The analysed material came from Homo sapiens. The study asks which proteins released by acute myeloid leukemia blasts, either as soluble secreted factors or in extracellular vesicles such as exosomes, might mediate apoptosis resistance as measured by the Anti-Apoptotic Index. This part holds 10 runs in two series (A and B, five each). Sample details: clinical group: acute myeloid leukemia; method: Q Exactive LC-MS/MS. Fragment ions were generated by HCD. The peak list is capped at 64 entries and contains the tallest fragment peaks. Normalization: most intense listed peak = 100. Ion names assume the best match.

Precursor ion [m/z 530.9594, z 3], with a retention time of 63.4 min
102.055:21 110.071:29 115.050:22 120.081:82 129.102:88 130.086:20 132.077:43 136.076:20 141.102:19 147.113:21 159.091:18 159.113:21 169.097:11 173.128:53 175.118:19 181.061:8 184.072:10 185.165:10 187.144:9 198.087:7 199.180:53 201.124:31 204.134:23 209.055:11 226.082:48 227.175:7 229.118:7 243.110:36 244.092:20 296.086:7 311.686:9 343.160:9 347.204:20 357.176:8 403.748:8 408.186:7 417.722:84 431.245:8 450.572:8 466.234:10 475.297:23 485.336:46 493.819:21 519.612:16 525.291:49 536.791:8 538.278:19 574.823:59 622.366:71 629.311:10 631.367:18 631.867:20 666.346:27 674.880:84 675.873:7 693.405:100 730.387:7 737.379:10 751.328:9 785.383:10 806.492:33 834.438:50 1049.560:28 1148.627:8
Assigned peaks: 147.11 y1, 475.30 y4, 622.37 y5, 311.69 y5(2+), 693.41 y6, 347.20 y6(2+), 806.49 y7, 403.75 y7(2+), 1049.56 y9, 525.29 y9(2+), 1148.63 y10, 574.82 y10(2+), 631.37 y11(2+), 674.88 y12(2+), 243.11 b2, 785.38 b7, 129.10 y1-H2O, 130.09 y1-NH3, 730.39 y13-NH3(2+), 226.08 b2-NH3, 173.13 internal-SL-CO, 201.12 internal-SL, 244.09 internal-NE, 343.16 internal-VNE, 357.18 internal-NEL, 102.06 imm. E, 120.08 imm. F, 631.87 y11(2+)+i
Best hit: NQSLVNELAFTARK, firm
Elemental formula: C69H115N21O22
Monoisotopic mass: 1589.8526 Da
Precursor mass error: +2.4 ppm
Intensity explained: 59%
Protein match: Delta(3,5)-Delta(2,4)-dienoyl-CoA isomerase, mitochondrial (ECH1, Q13011)